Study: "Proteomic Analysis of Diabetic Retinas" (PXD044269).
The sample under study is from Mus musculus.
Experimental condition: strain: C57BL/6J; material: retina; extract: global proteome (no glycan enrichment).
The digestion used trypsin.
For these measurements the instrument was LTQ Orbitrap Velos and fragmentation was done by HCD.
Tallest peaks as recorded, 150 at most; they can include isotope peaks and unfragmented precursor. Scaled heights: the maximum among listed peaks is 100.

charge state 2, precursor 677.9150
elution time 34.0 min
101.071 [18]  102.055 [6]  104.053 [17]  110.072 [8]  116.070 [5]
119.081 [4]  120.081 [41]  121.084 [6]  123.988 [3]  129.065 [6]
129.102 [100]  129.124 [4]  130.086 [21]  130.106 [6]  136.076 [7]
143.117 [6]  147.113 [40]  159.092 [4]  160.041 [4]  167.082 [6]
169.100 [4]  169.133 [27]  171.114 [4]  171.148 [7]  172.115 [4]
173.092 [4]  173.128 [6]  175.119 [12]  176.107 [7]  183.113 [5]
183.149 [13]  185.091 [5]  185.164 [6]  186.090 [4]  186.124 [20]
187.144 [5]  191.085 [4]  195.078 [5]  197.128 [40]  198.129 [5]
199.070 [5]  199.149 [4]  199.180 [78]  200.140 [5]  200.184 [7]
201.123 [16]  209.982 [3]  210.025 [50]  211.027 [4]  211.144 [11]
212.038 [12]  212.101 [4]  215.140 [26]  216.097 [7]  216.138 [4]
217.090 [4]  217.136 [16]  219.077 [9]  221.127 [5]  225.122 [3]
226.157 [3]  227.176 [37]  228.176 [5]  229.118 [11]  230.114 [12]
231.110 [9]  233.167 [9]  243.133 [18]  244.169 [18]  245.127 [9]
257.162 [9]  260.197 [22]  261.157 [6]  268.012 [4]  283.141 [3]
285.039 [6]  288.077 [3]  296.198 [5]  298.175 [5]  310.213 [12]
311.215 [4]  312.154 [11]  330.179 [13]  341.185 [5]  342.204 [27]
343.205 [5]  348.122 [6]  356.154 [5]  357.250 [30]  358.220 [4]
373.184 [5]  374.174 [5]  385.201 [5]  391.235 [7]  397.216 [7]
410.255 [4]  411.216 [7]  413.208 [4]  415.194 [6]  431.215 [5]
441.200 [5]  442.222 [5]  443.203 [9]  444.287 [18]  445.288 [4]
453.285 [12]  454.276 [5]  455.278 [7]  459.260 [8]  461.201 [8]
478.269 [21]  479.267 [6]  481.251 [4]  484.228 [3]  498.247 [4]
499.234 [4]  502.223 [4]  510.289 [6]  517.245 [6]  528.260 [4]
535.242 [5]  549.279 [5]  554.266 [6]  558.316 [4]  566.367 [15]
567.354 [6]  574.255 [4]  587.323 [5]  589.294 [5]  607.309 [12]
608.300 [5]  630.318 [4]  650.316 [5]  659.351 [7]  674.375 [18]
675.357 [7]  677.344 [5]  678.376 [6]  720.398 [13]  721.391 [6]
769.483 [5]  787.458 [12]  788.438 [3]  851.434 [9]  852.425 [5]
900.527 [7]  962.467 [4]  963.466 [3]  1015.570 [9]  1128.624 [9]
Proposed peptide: IILDLISE[+14.0157]SPIK, 90%
Mods: methylation on E8; Formula: C63H111N13O19; Calculated monoisotopic mass: 1353.8119 Da; Cleavages seen: 8 of 11; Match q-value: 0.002; Source protein: Heterogeneous nuclear ribonucleoprotein K (Hnrnpk, P61979); Neutral mass: 1353.815 Da
What each peak is: 129.10 -> y1-18, 199.18 -> a2, 147.11 -> y1, 227.18 -> b2, 357.25 -> y3, 342.20 -> ILD internal, 260.20 -> y2, 130.09 -> y1-17, 444.29 -> y4, 674.38 -> y6, 787.46 -> y7, 1015.57 -> y9, 200.18 -> a2 13C, 130.11 -> y1-18 13C, 343.21 -> ILD internal 13C, 298.18 -> SPI internal, 431.22 -> ISE[+14.0157]S internal, 445.29 -> y4 13C